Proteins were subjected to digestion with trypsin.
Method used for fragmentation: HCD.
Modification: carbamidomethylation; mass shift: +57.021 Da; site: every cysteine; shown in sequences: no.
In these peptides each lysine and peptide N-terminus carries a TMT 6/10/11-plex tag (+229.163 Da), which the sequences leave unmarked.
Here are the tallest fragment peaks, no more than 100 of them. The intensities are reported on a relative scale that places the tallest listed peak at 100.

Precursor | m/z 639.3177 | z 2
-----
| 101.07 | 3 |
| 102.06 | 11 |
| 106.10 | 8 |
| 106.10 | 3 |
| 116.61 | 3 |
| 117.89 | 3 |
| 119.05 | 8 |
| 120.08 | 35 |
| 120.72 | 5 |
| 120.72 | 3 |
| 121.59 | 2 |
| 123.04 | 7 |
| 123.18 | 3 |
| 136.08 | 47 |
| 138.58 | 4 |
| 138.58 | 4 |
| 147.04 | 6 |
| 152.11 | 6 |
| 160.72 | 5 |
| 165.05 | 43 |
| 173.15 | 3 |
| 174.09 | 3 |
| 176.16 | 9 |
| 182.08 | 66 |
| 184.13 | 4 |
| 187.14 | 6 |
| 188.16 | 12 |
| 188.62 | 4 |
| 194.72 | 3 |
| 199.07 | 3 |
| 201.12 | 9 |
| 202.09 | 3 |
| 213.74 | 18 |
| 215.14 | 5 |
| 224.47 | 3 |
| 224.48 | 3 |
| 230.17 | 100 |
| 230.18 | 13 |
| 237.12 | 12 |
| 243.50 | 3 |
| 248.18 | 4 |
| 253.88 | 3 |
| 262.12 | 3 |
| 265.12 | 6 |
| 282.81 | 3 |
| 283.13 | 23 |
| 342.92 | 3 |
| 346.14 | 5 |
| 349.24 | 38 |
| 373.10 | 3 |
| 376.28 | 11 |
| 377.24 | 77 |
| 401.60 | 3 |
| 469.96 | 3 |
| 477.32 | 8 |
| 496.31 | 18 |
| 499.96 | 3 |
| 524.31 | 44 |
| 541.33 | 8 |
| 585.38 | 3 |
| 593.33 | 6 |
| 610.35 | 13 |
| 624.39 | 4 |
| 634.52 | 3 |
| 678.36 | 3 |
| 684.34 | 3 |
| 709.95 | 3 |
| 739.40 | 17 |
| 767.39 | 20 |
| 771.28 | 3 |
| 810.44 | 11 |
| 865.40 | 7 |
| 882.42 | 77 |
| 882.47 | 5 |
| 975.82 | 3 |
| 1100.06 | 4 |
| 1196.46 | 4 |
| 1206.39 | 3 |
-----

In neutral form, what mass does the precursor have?
With 1.00728 as the proton mass, (m/z − 1.00728) × 2 = 1276.621 Da.

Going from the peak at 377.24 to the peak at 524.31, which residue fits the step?
That is a gap of 147.07, so it matches phenylalanine (F) (residue mass 147.07).

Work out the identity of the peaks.
182.08	y1
283.13	y2
377.24	b1
524.31	b2
767.39	b4
882.42	b5
265.12	y2-H2O
865.40	b5-NH3
349.24	a1
496.31	a2
610.35	a3
739.40	a4
187.14	IT-CO internal
215.14	IT internal
262.12	FN internal
102.06	immonium E
120.08	immonium F
136.08	immonium Y
230.17	whole tag

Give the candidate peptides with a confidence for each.
FFNEDITY
Posterior probability: 0.99

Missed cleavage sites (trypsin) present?
No, none.

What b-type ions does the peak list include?
b1, b2, b4 and b5.